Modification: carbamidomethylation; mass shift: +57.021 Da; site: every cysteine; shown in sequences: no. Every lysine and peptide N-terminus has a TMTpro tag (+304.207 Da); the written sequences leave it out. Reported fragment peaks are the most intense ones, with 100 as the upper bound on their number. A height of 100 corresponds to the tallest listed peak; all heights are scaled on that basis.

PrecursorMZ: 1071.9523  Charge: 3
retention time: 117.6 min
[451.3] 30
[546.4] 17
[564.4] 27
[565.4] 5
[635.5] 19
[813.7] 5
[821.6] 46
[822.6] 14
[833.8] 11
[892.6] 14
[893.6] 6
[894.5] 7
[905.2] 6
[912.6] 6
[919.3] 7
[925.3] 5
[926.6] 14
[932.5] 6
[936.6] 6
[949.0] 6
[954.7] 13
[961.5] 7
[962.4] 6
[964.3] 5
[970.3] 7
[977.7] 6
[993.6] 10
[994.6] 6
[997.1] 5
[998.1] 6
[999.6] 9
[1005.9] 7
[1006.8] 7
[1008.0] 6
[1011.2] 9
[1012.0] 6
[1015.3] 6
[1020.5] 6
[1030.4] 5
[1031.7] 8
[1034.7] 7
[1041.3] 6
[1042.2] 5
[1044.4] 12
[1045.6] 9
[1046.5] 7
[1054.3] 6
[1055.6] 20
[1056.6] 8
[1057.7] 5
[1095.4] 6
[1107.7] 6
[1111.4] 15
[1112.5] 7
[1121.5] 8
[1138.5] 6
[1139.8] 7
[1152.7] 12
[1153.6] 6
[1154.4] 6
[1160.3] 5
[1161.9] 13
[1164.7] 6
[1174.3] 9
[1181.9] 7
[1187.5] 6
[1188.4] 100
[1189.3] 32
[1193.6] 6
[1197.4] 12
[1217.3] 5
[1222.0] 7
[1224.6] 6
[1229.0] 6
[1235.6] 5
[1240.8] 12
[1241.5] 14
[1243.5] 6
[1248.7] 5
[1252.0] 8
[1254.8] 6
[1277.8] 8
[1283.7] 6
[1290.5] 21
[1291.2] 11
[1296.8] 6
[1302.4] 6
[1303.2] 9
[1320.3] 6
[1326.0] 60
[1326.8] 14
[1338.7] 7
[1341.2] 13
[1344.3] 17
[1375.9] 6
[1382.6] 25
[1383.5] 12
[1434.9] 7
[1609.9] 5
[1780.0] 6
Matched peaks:
451.3: y1
564.4: y2
635.5: y3
821.6: y4
892.6: y5
993.6: y6
1434.9: y11
1031.7: y17²⁺
546.4: b2
926.6: b6
1055.6: b7
1152.7: b8
1609.9: b12
1780.0: b14
954.7: b16²⁺
1011.2: b17²⁺
1111.4: b19²⁺
1161.9: b20²⁺
1197.4: b21²⁺
1290.5: b22²⁺
1326.0: b23²⁺
1382.6: b24²⁺
1188.4: b21-H2O²⁺
565.4: y2 iso1
822.6: y4 iso1
893.6: y5 iso1
994.6: y6 iso1
1056.6: b7 iso1
1153.6: b8 iso1
Interpretation: LQPGLLEPSELQGLGALEATAWALK (very high)
PTMs: only the fixed ones
Molecular formula: C135[13C]14H243N31[15N]4O42
Precursor error: +1.4 ppm
Cleavages seen: 14 of 24
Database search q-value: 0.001
Observed mass: 3212.835 Da

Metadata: Origin (species): Homo sapiens. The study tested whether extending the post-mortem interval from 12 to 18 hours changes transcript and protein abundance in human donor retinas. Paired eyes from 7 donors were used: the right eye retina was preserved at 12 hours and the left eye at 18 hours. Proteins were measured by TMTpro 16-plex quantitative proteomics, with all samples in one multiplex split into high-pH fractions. The protease here was trypsin. Instrument used: Orbitrap Eclipse. Fragmentation used: CID. Fragment m/z values are accurate only to about 0.5.